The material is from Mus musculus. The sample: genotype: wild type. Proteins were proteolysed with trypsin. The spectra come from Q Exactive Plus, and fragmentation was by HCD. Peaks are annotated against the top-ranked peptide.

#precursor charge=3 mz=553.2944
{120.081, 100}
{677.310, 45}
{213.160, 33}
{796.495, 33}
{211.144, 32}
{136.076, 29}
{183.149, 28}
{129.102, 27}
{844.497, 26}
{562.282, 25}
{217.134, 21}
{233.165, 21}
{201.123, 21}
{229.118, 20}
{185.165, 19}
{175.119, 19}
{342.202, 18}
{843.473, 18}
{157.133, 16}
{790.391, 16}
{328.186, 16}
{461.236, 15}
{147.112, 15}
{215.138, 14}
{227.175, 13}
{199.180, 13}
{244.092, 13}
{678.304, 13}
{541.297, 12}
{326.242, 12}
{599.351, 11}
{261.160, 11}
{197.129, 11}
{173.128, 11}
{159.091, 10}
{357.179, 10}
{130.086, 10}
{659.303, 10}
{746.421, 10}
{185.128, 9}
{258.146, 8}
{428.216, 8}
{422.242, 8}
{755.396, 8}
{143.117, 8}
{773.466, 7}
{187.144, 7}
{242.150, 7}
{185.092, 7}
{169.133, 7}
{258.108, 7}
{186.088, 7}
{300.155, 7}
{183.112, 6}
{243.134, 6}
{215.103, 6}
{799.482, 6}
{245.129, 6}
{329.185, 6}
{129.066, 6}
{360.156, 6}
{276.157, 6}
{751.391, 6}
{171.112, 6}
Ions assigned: y(1) +K = 147.112, y(2) +E = 276.157, y(4) +GQ = 461.236, y(5) +T = 562.282, y(6) +D = 677.310, y(7) +L = 790.391, b(2) +AL = 185.128, b(4) +QD = 428.216, b(5) +L = 541.297, b(7) +VD = 755.396, y(1)-H2O = 129.102, y(1)-NH3 = 130.086, y(2)-H2O = 258.146, y(6)-H2O = 659.303, a(2) = 157.133, int. DLV = 328.186, int. DLL = 342.202, int. LQD = 357.179
Possible identities: {"ALQDLVDLLDTGQEK": "99%"}
Mods: none; Formula: C71H120N18O27; Monoisotopic mass: 1656.8570 Da; Precursor mass error: +2.6 ppm; Intensity explained: 28%; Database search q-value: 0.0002; Protein's organism: Mus musculus; Neutral mass: 1656.861 Da